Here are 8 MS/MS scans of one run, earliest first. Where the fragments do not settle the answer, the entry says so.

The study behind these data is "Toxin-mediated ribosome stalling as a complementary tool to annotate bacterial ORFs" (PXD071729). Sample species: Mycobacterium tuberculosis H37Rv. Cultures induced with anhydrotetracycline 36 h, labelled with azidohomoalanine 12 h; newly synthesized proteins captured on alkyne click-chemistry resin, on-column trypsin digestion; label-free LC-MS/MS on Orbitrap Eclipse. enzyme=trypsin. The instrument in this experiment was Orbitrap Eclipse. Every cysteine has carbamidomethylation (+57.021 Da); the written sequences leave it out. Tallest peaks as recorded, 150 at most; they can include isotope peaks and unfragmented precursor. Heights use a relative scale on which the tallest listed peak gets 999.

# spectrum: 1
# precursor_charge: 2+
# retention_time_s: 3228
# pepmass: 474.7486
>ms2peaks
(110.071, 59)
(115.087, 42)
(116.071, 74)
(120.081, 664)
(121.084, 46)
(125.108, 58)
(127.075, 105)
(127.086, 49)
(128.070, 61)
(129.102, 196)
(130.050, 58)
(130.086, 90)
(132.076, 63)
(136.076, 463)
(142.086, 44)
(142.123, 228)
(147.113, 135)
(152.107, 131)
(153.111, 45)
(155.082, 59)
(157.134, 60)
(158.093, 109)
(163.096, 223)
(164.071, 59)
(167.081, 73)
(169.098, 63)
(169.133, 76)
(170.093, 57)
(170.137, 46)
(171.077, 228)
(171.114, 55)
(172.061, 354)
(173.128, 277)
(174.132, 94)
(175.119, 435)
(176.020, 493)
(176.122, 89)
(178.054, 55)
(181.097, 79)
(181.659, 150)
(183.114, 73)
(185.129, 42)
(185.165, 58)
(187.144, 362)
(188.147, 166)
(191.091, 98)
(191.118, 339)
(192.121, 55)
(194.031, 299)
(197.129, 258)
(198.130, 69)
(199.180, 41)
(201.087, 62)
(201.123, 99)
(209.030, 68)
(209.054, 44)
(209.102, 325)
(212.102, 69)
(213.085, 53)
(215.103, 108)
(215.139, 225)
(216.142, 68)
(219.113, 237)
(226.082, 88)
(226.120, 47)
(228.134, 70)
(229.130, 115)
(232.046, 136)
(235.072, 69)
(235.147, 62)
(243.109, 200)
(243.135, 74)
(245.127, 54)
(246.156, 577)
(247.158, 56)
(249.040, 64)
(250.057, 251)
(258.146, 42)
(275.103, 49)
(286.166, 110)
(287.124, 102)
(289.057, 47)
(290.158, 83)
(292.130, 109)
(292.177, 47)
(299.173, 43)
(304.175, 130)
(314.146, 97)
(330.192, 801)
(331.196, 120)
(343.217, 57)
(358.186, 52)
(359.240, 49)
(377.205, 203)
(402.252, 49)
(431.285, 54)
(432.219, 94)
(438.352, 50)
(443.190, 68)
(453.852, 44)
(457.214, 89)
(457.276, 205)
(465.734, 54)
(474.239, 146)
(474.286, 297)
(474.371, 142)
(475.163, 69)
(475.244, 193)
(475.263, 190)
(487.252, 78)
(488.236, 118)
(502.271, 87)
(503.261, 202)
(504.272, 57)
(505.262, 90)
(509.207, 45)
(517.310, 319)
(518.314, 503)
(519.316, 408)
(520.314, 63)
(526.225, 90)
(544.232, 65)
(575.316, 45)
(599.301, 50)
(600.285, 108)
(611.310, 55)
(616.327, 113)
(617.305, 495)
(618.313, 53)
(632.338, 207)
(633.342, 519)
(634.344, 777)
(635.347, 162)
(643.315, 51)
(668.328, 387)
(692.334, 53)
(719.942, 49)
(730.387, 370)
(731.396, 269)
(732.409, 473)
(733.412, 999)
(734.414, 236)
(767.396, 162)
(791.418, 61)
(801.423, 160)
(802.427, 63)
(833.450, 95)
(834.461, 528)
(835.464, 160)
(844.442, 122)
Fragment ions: 120.081 immonium F; 121.084 immonium F isotope; 158.093 y1-NH3; 175.119 y1; 176.122 y1 isotope; 191.118 a2; 192.121 a2 isotope; 219.113 b2; 229.130 y2-NH3; 246.156 y2; 247.158 y2 isotope; 299.173 ALN internal; 432.219 y4; 503.261 y5; 617.305 y6; 618.313 y6 isotope; 730.387 y7; 731.396 y7 isotope; 801.423 y8; 802.427 y8 isotope
Best hit: FALNAAN[Deamidated]AR
Confidence: very strong, 98%
Mods: deamidation on N7; Calculated mass: 947.4825 Da

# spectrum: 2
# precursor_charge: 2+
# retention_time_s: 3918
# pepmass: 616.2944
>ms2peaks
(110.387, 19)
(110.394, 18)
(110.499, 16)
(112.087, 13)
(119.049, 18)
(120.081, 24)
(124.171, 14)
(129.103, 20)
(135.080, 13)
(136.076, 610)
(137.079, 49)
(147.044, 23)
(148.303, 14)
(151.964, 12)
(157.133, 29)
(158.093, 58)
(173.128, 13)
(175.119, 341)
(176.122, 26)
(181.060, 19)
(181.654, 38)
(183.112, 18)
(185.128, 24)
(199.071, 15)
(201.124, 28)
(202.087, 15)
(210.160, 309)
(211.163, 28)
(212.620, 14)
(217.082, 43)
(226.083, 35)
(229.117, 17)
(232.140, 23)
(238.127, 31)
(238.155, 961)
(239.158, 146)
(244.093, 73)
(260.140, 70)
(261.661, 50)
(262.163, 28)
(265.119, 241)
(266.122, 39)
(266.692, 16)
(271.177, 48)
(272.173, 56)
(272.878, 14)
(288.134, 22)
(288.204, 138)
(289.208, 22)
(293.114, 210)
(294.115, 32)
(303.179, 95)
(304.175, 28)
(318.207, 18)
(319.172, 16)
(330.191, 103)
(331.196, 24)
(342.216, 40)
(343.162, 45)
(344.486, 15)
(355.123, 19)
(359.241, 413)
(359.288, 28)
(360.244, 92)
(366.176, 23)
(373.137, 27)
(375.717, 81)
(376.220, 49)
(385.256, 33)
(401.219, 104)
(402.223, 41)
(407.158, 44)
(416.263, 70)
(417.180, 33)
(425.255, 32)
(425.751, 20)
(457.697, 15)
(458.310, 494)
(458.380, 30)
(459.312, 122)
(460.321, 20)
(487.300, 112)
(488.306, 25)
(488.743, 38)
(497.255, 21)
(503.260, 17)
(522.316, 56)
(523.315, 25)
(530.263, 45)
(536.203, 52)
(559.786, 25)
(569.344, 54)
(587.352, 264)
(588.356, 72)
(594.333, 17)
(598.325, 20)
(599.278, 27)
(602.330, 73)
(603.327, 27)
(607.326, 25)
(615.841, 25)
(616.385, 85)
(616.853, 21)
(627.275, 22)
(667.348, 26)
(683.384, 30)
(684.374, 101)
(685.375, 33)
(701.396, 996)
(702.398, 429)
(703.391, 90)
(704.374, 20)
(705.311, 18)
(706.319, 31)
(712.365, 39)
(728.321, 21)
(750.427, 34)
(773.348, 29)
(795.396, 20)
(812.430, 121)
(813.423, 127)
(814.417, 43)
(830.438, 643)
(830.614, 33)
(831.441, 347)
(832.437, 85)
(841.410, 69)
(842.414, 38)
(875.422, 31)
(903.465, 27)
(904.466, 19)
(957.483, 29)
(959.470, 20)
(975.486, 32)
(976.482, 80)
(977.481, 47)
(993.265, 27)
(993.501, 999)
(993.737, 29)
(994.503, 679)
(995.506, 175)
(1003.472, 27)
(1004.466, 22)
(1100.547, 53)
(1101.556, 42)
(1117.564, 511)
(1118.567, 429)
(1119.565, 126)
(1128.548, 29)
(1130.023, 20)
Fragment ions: 112.087 immonium R-NH3; 158.093 y1-NH3; 175.119 y1; 176.122 y1 isotope; 201.124 a2; 229.117 b2; 232.140 y2; 303.179 y3; 416.263 y4; 487.300 y5; 488.306 y5 isotope; 602.330 y6; 875.422 y9; 1003.472 y11
Best hit: VEGAGDTDAIAGR
Confidence: weak, 55%

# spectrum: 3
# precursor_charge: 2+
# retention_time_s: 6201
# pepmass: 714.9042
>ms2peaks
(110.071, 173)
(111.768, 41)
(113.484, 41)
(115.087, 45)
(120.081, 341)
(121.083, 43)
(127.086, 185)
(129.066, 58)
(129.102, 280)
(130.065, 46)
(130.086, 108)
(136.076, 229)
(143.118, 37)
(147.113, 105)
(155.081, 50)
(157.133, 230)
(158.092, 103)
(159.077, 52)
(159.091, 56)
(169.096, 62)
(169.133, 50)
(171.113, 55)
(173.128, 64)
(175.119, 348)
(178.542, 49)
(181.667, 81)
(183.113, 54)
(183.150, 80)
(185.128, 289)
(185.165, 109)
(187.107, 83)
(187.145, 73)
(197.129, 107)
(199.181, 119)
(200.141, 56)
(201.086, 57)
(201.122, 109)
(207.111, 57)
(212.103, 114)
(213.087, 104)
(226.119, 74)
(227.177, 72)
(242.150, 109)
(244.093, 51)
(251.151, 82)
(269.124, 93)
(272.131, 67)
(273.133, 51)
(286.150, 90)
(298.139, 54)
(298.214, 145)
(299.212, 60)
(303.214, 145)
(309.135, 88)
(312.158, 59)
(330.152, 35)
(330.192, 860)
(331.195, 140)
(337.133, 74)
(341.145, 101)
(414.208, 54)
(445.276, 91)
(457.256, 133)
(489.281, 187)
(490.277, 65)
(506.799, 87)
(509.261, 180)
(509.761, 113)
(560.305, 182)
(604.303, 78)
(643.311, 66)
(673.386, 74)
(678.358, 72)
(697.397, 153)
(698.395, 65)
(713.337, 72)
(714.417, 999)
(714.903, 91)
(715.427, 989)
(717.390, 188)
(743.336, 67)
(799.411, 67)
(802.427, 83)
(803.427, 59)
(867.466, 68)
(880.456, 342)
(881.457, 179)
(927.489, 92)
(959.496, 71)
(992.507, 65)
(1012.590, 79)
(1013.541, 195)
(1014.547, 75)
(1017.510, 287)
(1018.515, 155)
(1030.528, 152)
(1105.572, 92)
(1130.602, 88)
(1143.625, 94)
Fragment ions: 110.071 immonium H; 136.076 immonium Y; 157.133 a2; 158.092 y1-NH3; 175.119 y1; 185.128 b2; 298.214 b3; 303.214 y2; 489.281 y4; 509.261 y8++; 509.761 y8++ isotope; 604.303 y5; 717.390 y6; 880.456 y7; 881.457 y7 isotope; 1017.510 y8; 1018.515 y8 isotope; 1130.602 y9
Best hit: IALLHYLDGEKR at M+1
Confidence: very strong, 99%
Mods: none; Calculated mass: 1426.7932 Da

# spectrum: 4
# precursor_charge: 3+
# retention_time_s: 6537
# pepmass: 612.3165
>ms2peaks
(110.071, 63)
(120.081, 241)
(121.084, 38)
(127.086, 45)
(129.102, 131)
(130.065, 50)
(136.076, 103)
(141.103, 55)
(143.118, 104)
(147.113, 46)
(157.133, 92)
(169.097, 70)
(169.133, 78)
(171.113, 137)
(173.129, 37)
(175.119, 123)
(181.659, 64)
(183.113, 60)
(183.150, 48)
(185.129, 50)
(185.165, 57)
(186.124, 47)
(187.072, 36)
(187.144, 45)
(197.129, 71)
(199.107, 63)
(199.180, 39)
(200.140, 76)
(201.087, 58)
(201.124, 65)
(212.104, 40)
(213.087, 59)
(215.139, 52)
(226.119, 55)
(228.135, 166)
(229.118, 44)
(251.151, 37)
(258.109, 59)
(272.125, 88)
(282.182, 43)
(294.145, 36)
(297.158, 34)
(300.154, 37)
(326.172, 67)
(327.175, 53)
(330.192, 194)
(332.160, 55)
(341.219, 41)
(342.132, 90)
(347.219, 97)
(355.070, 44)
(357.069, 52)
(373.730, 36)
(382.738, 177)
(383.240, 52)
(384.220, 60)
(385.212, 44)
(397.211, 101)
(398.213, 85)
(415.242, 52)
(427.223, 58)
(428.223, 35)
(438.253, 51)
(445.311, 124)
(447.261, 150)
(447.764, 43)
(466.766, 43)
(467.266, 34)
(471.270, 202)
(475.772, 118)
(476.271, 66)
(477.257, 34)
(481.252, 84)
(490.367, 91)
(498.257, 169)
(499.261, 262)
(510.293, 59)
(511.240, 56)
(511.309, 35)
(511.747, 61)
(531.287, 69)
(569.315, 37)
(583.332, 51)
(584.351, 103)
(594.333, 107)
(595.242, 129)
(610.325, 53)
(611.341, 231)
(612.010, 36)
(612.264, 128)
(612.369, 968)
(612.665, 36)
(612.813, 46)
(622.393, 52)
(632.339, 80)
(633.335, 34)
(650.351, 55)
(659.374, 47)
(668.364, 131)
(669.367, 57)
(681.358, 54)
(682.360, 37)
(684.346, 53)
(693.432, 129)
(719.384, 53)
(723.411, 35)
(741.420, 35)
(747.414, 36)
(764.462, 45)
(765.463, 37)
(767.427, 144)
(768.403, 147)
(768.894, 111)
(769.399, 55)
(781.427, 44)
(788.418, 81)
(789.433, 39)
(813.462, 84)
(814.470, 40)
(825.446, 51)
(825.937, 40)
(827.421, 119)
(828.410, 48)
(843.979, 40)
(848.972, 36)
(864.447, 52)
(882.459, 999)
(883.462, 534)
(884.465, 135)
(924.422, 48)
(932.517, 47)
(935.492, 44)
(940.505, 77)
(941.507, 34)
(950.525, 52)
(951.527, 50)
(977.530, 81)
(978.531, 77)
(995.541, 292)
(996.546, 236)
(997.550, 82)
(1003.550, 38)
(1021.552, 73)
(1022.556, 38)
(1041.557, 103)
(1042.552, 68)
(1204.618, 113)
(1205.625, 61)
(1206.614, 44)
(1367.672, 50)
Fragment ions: 110.071 immonium H; 136.076 immonium Y; 143.118 a2; 171.113 b2; 175.119 y1; 200.140 a3; 228.135 b3; 684.346 y10++; 827.421 y6; 940.505 y7; 941.507 y7 isotope; 1041.557 y8; 1042.552 y8 isotope; 1204.618 y9; 1205.625 y9 isotope; 1367.672 y10
Best hit: VAGAPAYYTICELLHR at M+1
Confidence: strong, 90%
Mods: only the fixed ones; Calculated mass: 1832.9243 Da

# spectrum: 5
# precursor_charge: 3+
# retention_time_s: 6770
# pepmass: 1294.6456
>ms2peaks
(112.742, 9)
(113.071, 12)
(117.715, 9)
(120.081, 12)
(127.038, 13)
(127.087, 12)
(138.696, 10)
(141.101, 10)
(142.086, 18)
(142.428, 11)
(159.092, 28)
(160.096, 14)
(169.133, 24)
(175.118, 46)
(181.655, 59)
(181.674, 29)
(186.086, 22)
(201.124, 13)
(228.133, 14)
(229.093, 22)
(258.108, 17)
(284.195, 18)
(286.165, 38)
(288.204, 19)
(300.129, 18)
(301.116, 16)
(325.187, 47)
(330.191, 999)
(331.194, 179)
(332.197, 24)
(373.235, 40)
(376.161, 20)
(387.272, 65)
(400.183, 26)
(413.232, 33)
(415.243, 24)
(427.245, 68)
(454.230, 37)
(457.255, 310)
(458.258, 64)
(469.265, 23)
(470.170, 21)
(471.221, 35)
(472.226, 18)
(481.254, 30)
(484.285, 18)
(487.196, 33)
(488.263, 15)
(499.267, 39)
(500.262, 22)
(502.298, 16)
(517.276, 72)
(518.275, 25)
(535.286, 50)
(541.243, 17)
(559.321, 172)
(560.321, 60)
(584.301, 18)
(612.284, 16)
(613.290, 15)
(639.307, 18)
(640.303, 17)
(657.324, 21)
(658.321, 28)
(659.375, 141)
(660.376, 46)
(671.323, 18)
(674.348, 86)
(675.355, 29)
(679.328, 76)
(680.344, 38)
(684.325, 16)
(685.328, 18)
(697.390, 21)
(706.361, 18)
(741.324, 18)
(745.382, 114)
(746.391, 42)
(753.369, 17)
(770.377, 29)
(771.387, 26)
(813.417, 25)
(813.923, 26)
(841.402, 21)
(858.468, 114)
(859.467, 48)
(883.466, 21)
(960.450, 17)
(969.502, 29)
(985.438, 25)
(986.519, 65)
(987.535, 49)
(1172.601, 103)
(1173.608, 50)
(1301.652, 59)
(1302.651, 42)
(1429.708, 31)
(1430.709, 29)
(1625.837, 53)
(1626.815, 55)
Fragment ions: 159.092 immonium W; 175.118 y1; 284.195 VAL internal; 288.204 y2; 300.129 NNA internal; 301.116 DGQ internal; 325.187 PVQ internal; 387.272 y3; 400.183 DGQV internal; 454.230 PVQE internal; 470.170 b4-NH3; 484.285 y4-H2O; 487.196 b4; 499.267 WQLA internal; 502.298 y4; 559.321 y5; 560.321 y5 isotope; 657.324 y6-NH3; 658.321 y6-NH3 isotope; 674.348 y6; 675.355 y6 isotope; 706.361 y12-H2O++; 745.382 y7; 746.391 y7 isotope; 770.377 b7; 771.387 b7 isotope; 813.417 y14++; 813.923 y14++ isotope; 858.468 y8; 859.467 y8 isotope; 883.466 b8; 969.502 y9-NH3; 986.519 y9; 1172.601 y10; 1173.608 y10 isotope; 1301.652 y11; 1302.651 y11 isotope; 1429.708 y12; 1430.709 y12 isotope; 1625.837 y14
Best hit: WDGQVALLADLNSTNGTTVNNAPVQEWQLADGDVIR at M+1
Confidence: strong, 85%
Mods: none; Calculated mass: 3879.9028 Da

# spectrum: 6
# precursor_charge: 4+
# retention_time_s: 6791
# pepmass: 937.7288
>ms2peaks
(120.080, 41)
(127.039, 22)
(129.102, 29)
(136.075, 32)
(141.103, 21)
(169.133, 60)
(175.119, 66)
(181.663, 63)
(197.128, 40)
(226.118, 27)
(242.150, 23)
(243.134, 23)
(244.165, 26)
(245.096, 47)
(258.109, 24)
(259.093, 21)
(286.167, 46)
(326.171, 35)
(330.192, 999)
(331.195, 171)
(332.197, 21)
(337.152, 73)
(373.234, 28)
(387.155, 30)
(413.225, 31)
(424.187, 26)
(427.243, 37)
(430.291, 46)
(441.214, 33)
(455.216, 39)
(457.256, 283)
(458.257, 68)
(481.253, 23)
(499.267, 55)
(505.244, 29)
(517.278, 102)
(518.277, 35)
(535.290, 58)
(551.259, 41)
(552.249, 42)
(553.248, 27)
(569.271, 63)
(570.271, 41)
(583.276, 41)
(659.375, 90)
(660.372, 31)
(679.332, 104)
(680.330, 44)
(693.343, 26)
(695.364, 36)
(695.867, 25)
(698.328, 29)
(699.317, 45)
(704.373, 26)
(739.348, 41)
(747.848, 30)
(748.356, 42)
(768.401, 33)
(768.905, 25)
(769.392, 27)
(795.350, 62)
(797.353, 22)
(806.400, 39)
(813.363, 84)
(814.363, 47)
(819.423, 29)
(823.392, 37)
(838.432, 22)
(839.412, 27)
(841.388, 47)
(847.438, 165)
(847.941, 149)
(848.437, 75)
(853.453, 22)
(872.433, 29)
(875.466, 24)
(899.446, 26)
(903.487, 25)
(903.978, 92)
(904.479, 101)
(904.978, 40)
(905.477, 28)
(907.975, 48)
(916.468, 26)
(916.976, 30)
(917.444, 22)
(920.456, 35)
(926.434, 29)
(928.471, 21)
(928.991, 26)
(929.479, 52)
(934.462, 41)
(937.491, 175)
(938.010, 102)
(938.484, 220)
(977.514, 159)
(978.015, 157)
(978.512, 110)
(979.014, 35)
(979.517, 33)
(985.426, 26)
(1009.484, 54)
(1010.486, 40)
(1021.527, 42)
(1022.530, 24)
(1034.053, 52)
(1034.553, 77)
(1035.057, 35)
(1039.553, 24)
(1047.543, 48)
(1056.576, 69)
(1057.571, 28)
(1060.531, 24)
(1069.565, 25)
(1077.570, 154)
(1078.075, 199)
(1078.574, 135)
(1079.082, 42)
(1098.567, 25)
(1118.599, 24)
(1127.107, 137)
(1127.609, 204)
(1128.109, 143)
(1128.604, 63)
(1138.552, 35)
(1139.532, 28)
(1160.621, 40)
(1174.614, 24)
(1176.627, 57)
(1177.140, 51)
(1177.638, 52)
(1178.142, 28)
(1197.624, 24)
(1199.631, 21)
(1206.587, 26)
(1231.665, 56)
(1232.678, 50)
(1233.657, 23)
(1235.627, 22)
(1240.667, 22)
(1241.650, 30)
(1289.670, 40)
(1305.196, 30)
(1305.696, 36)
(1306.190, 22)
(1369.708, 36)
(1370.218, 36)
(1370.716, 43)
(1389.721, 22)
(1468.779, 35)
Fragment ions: 120.080 immonium F; 175.119 y1; 226.118 b2; 326.171 PVE internal; 337.152 b3-NH3; 387.155 EEQ internal; 424.187 b4-NH3; 430.291 y3; 441.214 b4; 455.216 PVEE internal; 551.259 b5-H2O; 552.249 b5-NH3; 553.248 b5-NH3 isotope; 569.271 b5; 570.271 b5 isotope; 583.276 PVEEQ internal; 768.401 y14++; 768.905 y14++ isotope; 795.350 b7-H2O; 813.363 b7; 814.363 b7 isotope; 838.432 y16-H2O++; 847.438 y16++; 847.941 y16++ isotope; 848.437 y16++ 2nd isotope; 853.453 y7-NH3; 903.978 y17++; 904.479 y17++ isotope; 904.978 y17++ 2nd isotope; 905.477 y17++ 3rd isotope; 977.514 y18++; 978.015 y18++ isotope; 978.512 y18++ 2nd isotope; 979.014 y18++ 3rd isotope; 1009.484 b9; 1010.486 b9 isotope; 1034.053 y19++; 1034.553 y19++ isotope; 1035.057 y19++ 2nd isotope; 1039.553 y9-NH3; 1056.576 y9; 1057.571 y9 isotope; 1077.570 y20++; 1078.075 y20++ isotope; 1078.574 y20++ 2nd isotope; 1079.082 y20++ 3rd isotope; 1118.599 y21-NH3++; 1127.107 y21++; 1127.609 y21++ isotope; 1128.109 y21++ 2nd isotope; 1128.604 y21++ 3rd isotope; 1174.614 y32+++; 1176.627 y22++; 1231.665 y23-H2O++; 1240.667 y23++; 1305.196 y24++; 1305.696 y24++ isotope; 1306.190 y24++ 2nd isotope; 1369.708 y25++; 1370.218 y25++ isotope; 1370.716 y25++ 2nd isotope
Best hit: QPQSQPM[Oxidation]PVEEQVVSIFLGTGGHLDSVPVEDVRR at M+1
Confidence: very strong, 98%
Mods: oxidation on M7; Calculated mass: 3745.8734 Da

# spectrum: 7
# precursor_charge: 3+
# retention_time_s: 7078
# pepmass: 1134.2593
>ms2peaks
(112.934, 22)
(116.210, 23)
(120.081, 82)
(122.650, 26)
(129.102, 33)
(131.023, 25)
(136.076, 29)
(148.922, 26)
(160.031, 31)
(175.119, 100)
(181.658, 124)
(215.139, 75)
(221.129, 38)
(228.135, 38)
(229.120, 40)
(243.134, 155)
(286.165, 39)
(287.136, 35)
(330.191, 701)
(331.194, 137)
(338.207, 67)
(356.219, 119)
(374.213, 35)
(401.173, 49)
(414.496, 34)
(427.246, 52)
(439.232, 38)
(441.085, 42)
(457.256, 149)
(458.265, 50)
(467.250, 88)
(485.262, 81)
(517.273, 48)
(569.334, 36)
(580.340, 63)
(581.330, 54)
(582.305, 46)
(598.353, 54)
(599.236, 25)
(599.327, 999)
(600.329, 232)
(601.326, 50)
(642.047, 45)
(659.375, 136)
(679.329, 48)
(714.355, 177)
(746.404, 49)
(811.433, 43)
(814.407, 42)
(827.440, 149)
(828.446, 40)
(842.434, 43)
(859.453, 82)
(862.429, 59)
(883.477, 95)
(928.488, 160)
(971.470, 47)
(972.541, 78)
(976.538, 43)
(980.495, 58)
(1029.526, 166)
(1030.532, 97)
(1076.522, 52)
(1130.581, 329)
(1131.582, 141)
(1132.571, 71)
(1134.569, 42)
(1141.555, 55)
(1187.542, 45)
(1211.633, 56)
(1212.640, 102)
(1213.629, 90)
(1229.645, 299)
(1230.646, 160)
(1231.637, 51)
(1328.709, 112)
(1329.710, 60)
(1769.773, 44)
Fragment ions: 120.081 immonium F; 175.119 y1; 215.139 a2; 228.135 NI internal; 229.120 ID internal; 243.134 b2; 287.136 TQG internal; 338.207 b3-H2O; 356.219 b3; 374.213 y3; 467.250 b4-H2O; 485.262 b4; 580.340 b5-H2O; 582.305 y5-NH3; 598.353 b5; 599.327 y5; 600.329 y5 isotope; 601.326 y5 2nd isotope; 714.355 y6; 827.440 y7; 828.446 y7 isotope; 842.434 b7-NH3; 859.453 b7; 928.488 y8; 972.541 b8; 1029.526 y9; 1030.532 y9 isotope; 1130.581 y10; 1131.582 y10 isotope; 1211.633 y11-H2O; 1212.640 y11-NH3; 1229.645 y11; 1230.646 y11 isotope; 1328.709 y12; 1329.710 y12 isotope
Best hit: ELLELFNIDEQTLNTQGLVVTTTIDPQAQR at M+1
Confidence: strong, 90%
Alternative assignments: ELLELFNIDEQTLN[Deamidated]TQGLVVTTTIDPQAQR [very weak, 5%]
A deamidated peptide is hard to tell from a heavier isotope of the unmodified one.
Mods: none; Calculated mass: 3398.7569 Da

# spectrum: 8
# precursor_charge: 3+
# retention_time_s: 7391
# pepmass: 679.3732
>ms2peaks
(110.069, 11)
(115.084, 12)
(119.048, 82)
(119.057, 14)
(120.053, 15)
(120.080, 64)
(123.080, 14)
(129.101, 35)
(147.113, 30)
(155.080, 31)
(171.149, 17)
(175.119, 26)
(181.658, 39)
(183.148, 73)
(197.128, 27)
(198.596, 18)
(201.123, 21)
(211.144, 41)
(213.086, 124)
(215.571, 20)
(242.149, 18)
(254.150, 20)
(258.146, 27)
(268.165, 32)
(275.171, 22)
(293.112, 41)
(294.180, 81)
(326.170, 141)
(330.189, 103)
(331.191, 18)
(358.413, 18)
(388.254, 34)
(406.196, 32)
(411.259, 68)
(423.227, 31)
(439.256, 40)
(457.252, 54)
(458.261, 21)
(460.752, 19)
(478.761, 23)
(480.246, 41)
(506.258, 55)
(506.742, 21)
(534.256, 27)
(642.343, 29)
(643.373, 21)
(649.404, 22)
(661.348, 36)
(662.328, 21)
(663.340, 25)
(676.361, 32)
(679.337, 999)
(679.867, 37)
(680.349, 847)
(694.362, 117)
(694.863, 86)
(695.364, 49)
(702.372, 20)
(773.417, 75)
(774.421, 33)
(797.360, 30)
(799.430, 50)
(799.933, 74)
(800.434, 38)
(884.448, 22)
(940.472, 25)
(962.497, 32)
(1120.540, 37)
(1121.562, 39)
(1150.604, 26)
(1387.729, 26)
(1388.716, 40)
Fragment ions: 120.080 immonium F; 129.101 y1-H2O; 147.113 y1; 183.148 a2; 211.144 b2; 268.165 IPG internal; 294.180 y2; 326.170 b3; 411.259 a4; 439.256 b4; 480.246 PGLPD internal; 506.258 y4; 649.404 b6; 676.361 y6; 694.362 y13++; 694.863 y13++ isotope; 695.364 y13++ 2nd isotope; 773.417 y7; 774.421 y7 isotope; 799.430 y15++; 799.933 y15++ isotope; 800.434 y15++ 2nd isotope; 1120.540 y10; 1150.604 b11; 1387.729 y13
Best hit: LPDIPIPGLPDIPGLPDFK with a sodium ion in place of a proton (+21.982 Da) (unlocalised)
Confidence: strong, 90%